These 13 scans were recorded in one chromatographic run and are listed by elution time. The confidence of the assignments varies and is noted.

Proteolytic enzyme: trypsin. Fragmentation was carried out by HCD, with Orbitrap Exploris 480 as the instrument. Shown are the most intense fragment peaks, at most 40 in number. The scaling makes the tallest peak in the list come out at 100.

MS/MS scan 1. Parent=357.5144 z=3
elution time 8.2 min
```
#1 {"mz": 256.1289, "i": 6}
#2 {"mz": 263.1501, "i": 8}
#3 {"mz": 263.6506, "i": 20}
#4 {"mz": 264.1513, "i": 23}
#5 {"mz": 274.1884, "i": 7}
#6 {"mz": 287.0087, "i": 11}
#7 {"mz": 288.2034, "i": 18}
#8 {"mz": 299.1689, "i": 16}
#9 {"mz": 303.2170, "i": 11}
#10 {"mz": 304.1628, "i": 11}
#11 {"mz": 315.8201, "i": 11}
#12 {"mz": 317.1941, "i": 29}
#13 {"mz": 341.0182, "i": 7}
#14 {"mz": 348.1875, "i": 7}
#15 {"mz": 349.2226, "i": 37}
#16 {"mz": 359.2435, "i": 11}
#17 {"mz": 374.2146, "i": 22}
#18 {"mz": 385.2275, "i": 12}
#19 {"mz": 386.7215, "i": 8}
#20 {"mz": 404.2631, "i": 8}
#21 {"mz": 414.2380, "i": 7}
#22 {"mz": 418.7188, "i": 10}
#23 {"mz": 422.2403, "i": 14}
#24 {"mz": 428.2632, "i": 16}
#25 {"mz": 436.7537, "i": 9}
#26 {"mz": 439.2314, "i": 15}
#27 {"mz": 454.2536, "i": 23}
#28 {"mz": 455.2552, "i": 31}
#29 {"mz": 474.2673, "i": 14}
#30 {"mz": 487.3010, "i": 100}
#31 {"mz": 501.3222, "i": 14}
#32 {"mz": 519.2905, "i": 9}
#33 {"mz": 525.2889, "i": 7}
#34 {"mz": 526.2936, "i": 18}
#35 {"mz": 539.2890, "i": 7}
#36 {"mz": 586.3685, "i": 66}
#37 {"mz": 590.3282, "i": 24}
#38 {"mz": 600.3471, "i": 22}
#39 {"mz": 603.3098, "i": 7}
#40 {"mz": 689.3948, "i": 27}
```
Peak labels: y2 +KR 303.2170, y3 +T 404.2631, y4 +D 519.2905, y5 +A 590.3282, y6 +V 689.3948, y7^2+ +M[Oxidation] 418.7188, y7-CH4SO^2+ 386.7215
Best hit: YAM[Oxidation]VADTKR - highly likely
Share of listed intensity explained: 14% | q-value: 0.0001

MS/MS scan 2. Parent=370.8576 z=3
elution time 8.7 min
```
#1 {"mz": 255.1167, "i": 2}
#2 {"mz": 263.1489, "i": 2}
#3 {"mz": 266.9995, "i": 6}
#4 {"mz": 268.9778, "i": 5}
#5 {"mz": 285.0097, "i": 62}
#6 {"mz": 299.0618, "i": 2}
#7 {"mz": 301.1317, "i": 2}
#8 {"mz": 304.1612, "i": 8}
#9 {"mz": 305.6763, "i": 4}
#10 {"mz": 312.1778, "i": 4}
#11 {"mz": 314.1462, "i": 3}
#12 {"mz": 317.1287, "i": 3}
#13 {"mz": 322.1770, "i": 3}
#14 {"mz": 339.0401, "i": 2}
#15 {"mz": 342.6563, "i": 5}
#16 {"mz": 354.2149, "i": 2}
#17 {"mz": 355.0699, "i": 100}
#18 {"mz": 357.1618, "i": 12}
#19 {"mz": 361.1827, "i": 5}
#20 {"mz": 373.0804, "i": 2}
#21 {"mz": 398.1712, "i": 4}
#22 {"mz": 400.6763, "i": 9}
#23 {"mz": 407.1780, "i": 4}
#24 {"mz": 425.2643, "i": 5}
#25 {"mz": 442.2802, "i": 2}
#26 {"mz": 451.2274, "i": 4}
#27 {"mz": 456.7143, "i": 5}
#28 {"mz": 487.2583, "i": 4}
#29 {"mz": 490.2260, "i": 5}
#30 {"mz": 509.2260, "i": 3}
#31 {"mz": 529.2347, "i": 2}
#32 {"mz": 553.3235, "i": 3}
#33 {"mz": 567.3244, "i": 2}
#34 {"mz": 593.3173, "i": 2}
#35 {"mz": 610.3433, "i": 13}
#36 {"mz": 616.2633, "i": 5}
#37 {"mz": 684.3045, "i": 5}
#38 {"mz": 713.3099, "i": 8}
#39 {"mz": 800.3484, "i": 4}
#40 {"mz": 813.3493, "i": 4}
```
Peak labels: y2 +ER 304.1612, y4 +AD 490.2260, y5^2+ +H 314.1462, y6 +G 684.3045, y6^2+ 342.6563, y7 +E 813.3493, y7^2+ 407.1780, y8^2+ +V 456.7143, y7-H2O^2+ 398.1712
Best hit: VVVEGHADER - highly likely
Share of listed intensity explained: 13% | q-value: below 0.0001

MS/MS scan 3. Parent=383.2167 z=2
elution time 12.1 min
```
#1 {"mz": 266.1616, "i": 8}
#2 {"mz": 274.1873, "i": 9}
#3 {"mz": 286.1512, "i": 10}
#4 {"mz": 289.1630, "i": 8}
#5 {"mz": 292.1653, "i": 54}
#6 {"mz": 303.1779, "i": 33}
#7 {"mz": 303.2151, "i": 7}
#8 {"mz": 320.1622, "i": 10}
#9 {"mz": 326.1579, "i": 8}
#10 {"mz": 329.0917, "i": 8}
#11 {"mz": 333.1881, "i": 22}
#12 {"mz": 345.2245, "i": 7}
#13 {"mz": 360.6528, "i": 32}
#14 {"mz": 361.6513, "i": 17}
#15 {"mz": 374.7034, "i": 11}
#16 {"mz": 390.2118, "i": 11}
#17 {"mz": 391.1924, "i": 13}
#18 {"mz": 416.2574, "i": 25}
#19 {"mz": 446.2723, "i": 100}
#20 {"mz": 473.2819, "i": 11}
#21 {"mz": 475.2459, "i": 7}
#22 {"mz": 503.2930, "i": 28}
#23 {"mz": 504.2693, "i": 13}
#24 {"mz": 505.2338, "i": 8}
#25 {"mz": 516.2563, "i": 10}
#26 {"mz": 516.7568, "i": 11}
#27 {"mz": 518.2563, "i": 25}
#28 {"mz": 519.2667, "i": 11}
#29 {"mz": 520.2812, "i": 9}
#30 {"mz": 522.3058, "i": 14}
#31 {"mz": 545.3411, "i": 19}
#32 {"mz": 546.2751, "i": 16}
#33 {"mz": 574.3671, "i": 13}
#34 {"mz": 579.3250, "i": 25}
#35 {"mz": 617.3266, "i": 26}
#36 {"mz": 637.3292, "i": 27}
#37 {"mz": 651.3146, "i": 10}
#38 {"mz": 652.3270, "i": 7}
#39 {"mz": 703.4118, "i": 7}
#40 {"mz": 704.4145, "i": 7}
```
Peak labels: y4 446.2723, y5 +G 503.2930, b3 +YVG 320.1622, a3 292.1653, p-NH3^2+ 374.7034
Best hit: YVGSALR - more likely than not

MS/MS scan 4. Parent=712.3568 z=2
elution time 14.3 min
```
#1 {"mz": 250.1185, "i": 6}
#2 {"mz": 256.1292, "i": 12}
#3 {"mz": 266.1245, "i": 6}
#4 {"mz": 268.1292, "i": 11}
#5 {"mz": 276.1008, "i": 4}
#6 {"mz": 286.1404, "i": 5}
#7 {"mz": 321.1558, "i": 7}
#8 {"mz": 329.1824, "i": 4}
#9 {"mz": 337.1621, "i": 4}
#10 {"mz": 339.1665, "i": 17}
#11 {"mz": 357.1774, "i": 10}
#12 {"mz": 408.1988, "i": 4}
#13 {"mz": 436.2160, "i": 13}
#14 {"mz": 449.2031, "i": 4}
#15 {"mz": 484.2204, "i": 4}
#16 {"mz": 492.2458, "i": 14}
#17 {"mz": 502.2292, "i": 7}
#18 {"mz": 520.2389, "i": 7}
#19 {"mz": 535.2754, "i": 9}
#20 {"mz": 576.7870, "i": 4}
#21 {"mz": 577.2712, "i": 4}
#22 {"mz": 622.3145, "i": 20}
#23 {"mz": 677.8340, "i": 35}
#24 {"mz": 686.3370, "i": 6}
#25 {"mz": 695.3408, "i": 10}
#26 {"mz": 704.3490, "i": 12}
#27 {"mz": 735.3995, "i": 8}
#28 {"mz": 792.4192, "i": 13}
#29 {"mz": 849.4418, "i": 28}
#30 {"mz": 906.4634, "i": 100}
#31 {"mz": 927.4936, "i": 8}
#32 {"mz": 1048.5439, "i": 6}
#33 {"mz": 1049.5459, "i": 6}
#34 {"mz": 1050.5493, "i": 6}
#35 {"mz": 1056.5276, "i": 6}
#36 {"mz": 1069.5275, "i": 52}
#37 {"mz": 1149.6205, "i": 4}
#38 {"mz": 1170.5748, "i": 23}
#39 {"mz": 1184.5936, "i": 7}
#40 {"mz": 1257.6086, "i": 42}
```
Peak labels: b3 +GAH 266.1245, b4 +A 337.1621, b5 +A 408.1988, y7-NH3 686.3370, y11-H2O^2+ 535.2754
Best hit: GAHAAIEAAGGKIEE - about even

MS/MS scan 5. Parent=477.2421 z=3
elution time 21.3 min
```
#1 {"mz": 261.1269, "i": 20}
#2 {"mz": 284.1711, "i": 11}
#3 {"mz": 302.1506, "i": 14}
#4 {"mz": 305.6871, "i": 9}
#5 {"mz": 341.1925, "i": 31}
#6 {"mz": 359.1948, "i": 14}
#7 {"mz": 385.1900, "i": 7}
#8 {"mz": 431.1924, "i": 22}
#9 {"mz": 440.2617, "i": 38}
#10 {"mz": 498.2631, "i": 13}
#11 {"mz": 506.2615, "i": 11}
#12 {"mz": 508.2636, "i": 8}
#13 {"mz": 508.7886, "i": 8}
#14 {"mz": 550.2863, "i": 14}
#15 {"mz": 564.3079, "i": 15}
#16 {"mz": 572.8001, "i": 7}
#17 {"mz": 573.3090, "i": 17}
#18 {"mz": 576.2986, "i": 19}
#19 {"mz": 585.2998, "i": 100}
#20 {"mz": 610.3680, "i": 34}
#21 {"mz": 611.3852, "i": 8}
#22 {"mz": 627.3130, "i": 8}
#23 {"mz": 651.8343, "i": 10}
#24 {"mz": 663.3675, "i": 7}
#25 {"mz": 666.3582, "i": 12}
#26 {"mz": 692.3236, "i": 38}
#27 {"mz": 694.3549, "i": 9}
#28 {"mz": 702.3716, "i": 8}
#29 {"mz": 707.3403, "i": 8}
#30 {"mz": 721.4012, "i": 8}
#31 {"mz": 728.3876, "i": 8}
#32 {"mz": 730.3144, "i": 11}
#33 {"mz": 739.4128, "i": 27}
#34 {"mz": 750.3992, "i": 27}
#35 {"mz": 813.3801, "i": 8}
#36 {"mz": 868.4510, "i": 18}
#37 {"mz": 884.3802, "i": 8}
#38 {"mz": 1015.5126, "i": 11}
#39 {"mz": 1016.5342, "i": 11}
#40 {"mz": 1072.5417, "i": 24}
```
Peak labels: y2 +HK 284.1711, y3 +G 341.1925, y4 +V 440.2617, y6 +GI 610.3680, y6^2+ 305.6871, y7 +E 739.4128, y8 +E 868.4510, y9 +F 1015.5126, y9^2+ 508.2636, y10 +G 1072.5417, y11^2+ +P 585.2998, b2 +M[Oxidation]I 261.1269, y7-H2O 721.4012, y11-H2O^2+ 576.2986, b6-CH4SO 627.3130, b8-CH4SO 813.3801, PGF internal 302.1506, PGFE internal 431.1924
Best hit: M[Oxidation]IPGFEEGIVGHK - almost certain
Share of listed intensity explained: 60% | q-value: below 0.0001

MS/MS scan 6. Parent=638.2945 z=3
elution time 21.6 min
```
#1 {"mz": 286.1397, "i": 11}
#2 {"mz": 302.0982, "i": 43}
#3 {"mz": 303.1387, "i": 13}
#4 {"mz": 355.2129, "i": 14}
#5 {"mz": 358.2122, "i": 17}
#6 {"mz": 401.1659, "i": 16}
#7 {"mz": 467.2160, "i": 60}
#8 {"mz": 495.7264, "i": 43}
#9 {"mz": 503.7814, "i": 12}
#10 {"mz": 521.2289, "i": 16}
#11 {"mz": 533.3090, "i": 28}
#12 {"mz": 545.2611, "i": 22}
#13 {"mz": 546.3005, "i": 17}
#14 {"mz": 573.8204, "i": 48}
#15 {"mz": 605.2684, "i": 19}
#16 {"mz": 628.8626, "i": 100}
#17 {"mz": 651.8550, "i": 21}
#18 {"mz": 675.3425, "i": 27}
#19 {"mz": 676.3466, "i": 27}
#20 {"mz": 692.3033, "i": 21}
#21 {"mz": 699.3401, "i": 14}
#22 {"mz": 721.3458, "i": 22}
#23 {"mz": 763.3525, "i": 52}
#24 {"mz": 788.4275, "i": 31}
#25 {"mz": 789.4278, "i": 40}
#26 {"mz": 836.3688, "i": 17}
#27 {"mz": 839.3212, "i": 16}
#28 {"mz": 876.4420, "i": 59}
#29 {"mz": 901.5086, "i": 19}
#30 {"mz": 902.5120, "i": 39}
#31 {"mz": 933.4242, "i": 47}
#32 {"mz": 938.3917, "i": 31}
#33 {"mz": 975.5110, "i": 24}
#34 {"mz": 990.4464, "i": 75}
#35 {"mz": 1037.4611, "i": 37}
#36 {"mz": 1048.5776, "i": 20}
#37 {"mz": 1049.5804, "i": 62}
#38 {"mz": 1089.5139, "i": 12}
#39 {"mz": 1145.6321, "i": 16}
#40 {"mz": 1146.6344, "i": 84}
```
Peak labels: y5 605.2684, y5^2+ 303.1387, y6 +S 692.3033, b7 839.3212, b8 +V 938.3917, b9 +V 1037.4611, y7-CH4SO 699.3401
Best hit: KGEM[Oxidation]DFDVVIASPDAM[Oxidation]R - highly likely
Share of listed intensity explained: 12% | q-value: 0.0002
Another precursor seems to contribute: GEVGPDSLC[Carbamidomethyl]WR (2+, m/z 638.29): b3 286.1397, y3 521.2289, y5 721.3458, y6 836.3688, y7 933.4242, y8 990.4464, y9 1089.5139

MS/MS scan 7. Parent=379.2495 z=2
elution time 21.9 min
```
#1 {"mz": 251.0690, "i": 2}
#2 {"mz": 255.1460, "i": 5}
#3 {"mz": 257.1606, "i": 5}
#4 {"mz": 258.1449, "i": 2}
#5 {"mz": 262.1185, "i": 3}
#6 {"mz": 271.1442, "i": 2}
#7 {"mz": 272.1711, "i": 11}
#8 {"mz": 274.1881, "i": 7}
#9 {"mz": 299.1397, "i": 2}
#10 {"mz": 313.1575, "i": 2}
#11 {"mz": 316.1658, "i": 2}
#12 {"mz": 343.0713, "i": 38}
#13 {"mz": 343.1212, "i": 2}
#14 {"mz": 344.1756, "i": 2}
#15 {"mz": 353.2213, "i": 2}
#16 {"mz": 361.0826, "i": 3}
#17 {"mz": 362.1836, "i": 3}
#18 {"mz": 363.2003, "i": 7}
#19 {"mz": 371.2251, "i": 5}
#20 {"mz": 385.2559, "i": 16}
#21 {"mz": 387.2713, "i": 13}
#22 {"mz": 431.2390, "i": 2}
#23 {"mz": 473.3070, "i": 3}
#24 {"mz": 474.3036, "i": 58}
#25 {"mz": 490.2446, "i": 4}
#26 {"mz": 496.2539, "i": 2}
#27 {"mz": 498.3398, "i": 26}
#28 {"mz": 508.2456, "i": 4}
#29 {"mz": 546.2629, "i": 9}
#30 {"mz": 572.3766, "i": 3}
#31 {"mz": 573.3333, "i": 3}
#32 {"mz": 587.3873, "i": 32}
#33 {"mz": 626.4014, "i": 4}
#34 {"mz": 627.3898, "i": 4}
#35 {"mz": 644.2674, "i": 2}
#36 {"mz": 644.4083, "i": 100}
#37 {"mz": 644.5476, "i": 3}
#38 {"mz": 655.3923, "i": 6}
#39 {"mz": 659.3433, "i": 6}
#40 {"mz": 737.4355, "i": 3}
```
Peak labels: y2 +VR 274.1881, y3 +L 387.2713, y4 +S 474.3036, y5 +L 587.3873, y6 +G 644.4083, b4 371.2251, y2-NH3 257.1606, y6-H2O 626.4014, b4-H2O 353.2213, GLS internal 258.1449
Best hit: LGLSLVR - highly likely
Share of listed intensity explained: 56% | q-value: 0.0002

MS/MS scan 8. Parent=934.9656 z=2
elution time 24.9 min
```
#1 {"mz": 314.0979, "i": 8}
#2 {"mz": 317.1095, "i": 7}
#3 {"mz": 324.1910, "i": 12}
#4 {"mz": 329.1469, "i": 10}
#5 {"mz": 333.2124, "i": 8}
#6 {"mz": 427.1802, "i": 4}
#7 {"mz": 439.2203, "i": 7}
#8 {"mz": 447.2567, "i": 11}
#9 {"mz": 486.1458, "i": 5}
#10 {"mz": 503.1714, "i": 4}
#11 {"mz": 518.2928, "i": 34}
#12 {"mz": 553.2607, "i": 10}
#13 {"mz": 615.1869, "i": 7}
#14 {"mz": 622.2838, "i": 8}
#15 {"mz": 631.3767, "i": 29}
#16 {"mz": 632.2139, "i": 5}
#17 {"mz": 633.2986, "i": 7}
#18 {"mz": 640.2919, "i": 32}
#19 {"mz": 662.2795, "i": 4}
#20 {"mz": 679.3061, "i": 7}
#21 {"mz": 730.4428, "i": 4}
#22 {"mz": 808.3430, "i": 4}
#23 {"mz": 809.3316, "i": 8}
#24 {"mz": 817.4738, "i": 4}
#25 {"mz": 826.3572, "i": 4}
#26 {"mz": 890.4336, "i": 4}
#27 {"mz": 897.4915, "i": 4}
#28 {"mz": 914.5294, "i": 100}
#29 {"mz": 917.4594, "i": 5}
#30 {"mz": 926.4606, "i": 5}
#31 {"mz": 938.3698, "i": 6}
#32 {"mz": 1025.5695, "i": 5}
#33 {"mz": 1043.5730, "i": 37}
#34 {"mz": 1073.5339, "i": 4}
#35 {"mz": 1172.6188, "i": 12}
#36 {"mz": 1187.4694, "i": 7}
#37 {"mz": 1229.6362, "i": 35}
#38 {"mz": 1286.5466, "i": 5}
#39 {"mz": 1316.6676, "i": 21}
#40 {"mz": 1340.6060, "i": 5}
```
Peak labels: y3 +SVK 333.2124, y4 +N 447.2567, y5 +A 518.2928, y6 +I 631.3767, y7 +V 730.4428, y8 +S 817.4738, y9 +P 914.5294, y10 +E 1043.5730, y11 +E 1172.6188, y12 +G 1229.6362, y13 +S 1316.6676, b3 +[Gln->pyro-Glu]-QIV 324.1910, b4 +D 439.2203, b5 +N 553.2607, b6 +S 640.2919, b8 +GE 826.3572, y10-H2O 1025.5695, b6-H2O 622.2838, b7-H2O 679.3061, b8-H2O 808.3430, b8-NH3 809.3316, b9-NH3 938.3698, DNS internal 317.1095, VDN internal 329.1469
Best hit: [Gln->pyro-Glu]-QIVDNSGEEPSVIANSVK - almost certain
Share of listed intensity explained: 84% | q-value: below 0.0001

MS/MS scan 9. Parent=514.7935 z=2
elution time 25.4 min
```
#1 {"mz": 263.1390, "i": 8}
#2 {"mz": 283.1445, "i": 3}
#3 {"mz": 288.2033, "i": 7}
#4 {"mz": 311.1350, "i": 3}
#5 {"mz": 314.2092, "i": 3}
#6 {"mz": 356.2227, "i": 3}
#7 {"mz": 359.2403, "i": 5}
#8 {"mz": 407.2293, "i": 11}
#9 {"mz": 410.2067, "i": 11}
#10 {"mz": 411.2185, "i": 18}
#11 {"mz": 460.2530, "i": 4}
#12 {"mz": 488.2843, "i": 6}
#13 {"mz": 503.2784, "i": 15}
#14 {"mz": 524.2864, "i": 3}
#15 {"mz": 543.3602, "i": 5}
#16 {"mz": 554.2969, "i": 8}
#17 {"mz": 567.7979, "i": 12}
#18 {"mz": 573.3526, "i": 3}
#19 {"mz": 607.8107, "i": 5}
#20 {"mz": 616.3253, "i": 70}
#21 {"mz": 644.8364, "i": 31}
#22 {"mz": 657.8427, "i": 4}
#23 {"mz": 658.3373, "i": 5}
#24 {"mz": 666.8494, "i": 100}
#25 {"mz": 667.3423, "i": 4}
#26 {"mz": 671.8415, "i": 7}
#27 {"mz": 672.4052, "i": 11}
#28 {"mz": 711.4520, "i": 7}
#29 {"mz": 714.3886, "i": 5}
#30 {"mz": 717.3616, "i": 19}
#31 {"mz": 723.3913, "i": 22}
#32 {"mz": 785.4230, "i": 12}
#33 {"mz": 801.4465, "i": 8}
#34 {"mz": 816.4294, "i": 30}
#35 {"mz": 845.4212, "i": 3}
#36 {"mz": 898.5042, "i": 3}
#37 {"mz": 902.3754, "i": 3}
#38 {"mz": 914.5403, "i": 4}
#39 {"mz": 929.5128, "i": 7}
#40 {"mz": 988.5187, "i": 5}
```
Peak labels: y3 +YPK 407.2293, y4 +F 554.2969, y5 +Y 717.3616, y6 +V 816.4294, y7 +L 929.5128, b6 785.4230
Best hit: VLVYFYPK - almost certain
Share of listed intensity explained: 18% | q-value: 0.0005

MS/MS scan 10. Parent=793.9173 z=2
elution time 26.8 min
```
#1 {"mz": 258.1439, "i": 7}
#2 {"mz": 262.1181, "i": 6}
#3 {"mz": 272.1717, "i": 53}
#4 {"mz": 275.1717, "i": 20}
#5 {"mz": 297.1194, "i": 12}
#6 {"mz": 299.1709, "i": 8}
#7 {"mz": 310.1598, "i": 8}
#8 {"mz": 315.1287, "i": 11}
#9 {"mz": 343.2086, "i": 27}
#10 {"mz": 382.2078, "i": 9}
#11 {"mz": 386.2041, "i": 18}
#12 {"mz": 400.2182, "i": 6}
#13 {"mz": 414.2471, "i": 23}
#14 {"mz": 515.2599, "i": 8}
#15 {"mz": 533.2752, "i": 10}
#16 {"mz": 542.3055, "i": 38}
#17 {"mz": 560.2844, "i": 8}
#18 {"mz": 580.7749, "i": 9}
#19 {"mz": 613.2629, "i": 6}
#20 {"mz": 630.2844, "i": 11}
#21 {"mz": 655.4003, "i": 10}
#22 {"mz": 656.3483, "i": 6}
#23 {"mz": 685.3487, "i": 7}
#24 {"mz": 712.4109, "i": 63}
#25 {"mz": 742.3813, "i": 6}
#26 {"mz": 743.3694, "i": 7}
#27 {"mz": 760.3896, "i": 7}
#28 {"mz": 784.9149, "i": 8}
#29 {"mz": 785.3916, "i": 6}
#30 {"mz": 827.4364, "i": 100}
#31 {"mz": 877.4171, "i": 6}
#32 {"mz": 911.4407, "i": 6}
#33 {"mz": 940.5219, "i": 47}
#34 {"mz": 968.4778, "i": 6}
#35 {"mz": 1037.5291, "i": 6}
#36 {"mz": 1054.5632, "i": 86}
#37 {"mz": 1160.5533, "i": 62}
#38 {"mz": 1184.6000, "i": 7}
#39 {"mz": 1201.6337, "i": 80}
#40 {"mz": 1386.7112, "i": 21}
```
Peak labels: y2 +PR 272.1717, y3 +A 343.2086, y4 +A 414.2471, y5 +Q 542.3055, y7 +GI 712.4109, y8 +D 827.4364, y9 +L 940.5219, y10 +N 1054.5632, y11 +F 1201.6337, y13 +GQ 1386.7112, b3 +SLG 258.1439, b4 +Q 386.2041, b5 +F 533.2752, y10-NH3 1037.5291, y11-NH3 1184.6000, y12-H2O^2+ 656.3483, y13-NH3^2+ 685.3487, b5-H2O 515.2599, b6-NH3 630.2844, b7-H2O 742.3813, b7-NH3 743.3694, p-H2O^2+ 784.9149, FN internal 262.1181, LGQ internal 299.1709
Best hit: SLGQFNLDGIQAAPR - almost certain
Share of listed intensity explained: 77% | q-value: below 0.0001

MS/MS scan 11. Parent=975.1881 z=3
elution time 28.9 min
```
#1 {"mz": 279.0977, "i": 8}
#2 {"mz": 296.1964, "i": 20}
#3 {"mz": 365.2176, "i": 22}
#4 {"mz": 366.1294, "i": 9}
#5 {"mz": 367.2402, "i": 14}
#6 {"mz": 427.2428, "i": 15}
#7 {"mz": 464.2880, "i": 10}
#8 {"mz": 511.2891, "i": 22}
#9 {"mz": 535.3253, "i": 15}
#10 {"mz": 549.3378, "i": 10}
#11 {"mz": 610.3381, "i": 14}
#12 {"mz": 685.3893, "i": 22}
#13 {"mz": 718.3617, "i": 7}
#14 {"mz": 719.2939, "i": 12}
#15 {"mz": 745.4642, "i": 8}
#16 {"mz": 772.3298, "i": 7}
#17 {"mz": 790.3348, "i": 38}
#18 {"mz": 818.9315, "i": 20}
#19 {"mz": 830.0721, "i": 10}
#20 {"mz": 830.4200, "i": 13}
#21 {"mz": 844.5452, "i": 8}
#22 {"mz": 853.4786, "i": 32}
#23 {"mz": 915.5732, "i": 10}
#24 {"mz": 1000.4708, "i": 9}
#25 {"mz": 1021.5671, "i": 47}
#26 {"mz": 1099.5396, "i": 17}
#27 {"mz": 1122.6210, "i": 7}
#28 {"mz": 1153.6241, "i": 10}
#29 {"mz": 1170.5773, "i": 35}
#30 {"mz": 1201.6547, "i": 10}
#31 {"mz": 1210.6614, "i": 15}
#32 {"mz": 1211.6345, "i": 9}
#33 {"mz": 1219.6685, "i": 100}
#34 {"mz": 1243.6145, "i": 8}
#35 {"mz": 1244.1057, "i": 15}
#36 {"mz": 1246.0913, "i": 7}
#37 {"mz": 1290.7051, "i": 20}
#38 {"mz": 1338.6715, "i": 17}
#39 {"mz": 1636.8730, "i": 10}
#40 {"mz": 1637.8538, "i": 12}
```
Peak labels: y6 685.3893, y8 +PA 853.4786, y8^2+ 427.2428, y10 +PA 1021.5671, y10^2+ 511.2891, y11 +T 1122.6210, y12 +P 1219.6685, y12^2+ 610.3381, y13 +A 1290.7051, b7 719.2939, b8 +A 790.3348, b10 +PI 1000.4708, b11 +V 1099.5396, b12 +A 1170.5773, b14 +PA 1338.6715, y12-H2O 1201.6547, b8-H2O 772.3298, PVV internal 296.1964, PAPV internal 365.2176, PAPVV internal 464.2880, PAPVVA internal 535.3253, PIVAPA internal 549.3378
Best hit: FGQDEAAAPIVAPAPVVAPTPAPAPVVENK - highly likely
Share of listed intensity explained: 72% | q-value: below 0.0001

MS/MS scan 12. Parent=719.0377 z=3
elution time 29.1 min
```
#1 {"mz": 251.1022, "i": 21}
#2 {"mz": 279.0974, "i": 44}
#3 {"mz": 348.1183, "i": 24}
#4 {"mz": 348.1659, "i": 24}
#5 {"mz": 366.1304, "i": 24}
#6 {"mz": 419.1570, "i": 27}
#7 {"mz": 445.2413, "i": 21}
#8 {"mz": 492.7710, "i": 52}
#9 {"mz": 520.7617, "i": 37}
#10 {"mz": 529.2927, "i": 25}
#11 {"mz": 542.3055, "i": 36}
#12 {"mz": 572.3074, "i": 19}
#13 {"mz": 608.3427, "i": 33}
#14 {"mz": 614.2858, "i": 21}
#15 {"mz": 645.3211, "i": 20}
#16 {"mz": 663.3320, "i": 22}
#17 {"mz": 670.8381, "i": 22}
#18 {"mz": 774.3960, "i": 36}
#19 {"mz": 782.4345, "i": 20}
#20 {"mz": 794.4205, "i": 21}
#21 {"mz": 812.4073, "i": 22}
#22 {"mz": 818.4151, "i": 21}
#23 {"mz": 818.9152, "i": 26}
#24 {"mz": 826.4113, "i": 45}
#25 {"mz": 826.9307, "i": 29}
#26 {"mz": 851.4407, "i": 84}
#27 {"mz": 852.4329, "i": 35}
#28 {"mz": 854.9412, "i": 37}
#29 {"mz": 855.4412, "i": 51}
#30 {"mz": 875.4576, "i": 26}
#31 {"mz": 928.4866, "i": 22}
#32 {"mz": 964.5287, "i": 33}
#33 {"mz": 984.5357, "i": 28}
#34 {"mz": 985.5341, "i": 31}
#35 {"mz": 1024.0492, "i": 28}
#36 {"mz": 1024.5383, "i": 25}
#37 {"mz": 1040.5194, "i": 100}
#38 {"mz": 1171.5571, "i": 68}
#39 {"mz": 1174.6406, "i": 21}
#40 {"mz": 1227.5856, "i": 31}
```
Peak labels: y6 542.3055, y12 1227.5856, y13^2+ +I 670.8381, y17^2+ 854.9412, y17^2+ isotope 855.4412
Best hit: EAFVGPTLIAFSNEHPGAAAR - about even

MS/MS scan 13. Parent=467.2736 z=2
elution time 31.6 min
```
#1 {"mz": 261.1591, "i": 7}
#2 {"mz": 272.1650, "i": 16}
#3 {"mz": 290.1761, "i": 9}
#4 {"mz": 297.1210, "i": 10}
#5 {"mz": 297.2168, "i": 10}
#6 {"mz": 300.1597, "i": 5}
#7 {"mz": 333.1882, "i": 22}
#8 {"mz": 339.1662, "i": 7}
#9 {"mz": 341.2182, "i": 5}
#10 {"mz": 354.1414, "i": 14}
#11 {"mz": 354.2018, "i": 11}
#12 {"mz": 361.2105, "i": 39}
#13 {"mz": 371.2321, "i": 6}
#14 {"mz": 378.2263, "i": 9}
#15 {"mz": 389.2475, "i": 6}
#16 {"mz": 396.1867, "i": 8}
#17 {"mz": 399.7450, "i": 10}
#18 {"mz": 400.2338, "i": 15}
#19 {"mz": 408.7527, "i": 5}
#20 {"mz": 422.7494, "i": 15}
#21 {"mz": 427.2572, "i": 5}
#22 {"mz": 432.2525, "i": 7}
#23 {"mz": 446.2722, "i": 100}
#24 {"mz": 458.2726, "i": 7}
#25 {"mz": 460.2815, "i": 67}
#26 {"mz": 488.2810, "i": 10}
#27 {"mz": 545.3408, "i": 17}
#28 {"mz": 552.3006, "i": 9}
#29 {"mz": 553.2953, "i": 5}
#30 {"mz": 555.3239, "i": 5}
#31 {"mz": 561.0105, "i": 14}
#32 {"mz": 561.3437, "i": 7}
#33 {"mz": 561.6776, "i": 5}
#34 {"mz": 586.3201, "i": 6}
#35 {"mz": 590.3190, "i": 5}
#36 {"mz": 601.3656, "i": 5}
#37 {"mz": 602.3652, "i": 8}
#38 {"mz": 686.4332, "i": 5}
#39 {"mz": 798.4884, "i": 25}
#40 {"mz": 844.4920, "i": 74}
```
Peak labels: y3 +TGR 333.1882, y4 +L 446.2722, b5 488.2810, b6 +L 601.3656, p-H2O^2+ 458.2726
Best hit: VTVTSLTGR - about even